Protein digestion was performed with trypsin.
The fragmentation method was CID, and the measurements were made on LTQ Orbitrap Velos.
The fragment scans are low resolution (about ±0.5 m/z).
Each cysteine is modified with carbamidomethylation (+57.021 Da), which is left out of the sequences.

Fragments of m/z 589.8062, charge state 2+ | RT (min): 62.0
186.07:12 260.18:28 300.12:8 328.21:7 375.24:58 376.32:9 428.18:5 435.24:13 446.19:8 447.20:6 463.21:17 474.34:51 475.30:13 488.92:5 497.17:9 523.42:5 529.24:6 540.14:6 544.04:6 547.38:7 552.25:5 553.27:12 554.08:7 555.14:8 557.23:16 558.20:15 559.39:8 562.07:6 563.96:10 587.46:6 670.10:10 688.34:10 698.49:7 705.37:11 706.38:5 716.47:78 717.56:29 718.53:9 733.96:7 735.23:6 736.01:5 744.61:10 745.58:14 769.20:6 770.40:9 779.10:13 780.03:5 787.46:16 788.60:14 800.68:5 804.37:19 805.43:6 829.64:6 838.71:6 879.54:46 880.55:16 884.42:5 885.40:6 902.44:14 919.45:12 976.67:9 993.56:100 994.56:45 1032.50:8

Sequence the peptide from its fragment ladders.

The precursor's neutral mass is 1177.598 Da, given m/z 589.8062 and charge 2+.

We read the y series from the C-terminus, starting from water plus a proton (19.018):
y2 260.18: +241.16 = a gap that fits K/Q + L/I (order open)
y3 375.24: +115.06 = D
y4 474.34: +99.10 = V
y5 587.46: +113.12 = L/I
y6 716.47: +129.01 = E
y7 879.54: +163.07 = Y
y8 993.56: +114.02 = N
How far from the last y ion to MH+? 185.05 = a gap that fits A + N, or G + K/Q (order open)

Reading the b ions from the N-terminus, with a proton (1.007) as the start:
b2 186.07: +185.06 = a gap that fits A + N, or G + K/Q (order open)
b3 300.12: +114.05 = N
b4 463.21: +163.09 = Y
b6 705.37: +242.16 = a gap that fits E + L/I, or K/Q + N (order open)
b7 804.37: +99.00 = V
b8 919.45: +115.08 = D
b9 1032.50: +113.05 = L/I
Mass difference, last b ion to MH+ minus H2O: 128.09 = K/Q

The steps fix [185.06]NYELVDL(K/Q), where a mass stands for residues that they leave open. L is written for L/I.

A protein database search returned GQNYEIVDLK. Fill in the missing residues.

- GQ: calculated 185.080, observed 185.06
Calculated mass 1177.598 Da; observed 1177.598 Da.

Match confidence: 99%
Peaks accounted for: y2 260.18, y3 375.24, y4 474.34, y5 587.46, y6 716.47, y7 879.54, y8 993.56, b2 186.07, b3 300.12, b4 463.21, b6 705.37, b7 804.37, b8 919.45, b9 1032.50, y6-H2O 698.49, b4-NH3 446.19, b6-NH3 688.34, b7-NH3 787.46, b8-NH3 902.44, a4 435.24, y3 iso1 376.32, y4 iso1 475.30, b6 iso1 706.38, y6 iso1 717.56, b7 iso1 805.43, y7 iso1 880.55, y8 iso1 994.56